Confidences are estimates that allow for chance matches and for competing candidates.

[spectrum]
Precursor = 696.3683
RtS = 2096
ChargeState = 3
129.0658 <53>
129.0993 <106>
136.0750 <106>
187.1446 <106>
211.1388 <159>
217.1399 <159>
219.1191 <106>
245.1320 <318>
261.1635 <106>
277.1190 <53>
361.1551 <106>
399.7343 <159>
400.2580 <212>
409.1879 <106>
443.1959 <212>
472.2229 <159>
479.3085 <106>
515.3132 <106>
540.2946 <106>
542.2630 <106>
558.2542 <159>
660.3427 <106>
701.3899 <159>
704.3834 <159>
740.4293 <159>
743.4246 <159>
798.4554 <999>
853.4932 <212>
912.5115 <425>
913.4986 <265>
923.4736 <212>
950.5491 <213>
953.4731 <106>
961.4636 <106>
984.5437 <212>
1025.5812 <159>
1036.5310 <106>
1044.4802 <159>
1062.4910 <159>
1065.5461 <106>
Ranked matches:
1. IMLFAAGPC[+57.0215]TLNPGMIVGPK (probable)
Precursor mass error: +2.5 ppm
Matched intensity: 48%
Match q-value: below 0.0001
Residues whose order the peaks leave open: I1-M2, L3-G7, P8-C9, G14-I16, V17-K20
Matched peaks: 400.2580 (y4), 701.3899 (y7), 798.4554 (y8), 399.7343 (y8(2+)), 912.5115 (y9), 1025.5812 (y10), 245.1320 (b2), 704.3834 (b7), 961.4636 (b9), 1062.4910 (b10), 1044.4802 (b10-18), 217.1399 (a2), 129.0658 (int AG), 472.2229 (int PC[+57.0215]TL)

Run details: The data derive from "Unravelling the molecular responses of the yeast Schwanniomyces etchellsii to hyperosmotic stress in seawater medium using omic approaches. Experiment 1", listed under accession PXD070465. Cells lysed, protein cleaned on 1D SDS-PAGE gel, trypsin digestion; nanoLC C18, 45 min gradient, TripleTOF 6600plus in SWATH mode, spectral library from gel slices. Sample conditions: organism: Schwanniomyces etchellsii; strain: CECT 11406; material: yeast cells. The peptides result from digestion with trypsin. Spectrometer: TripleTOF 6600+.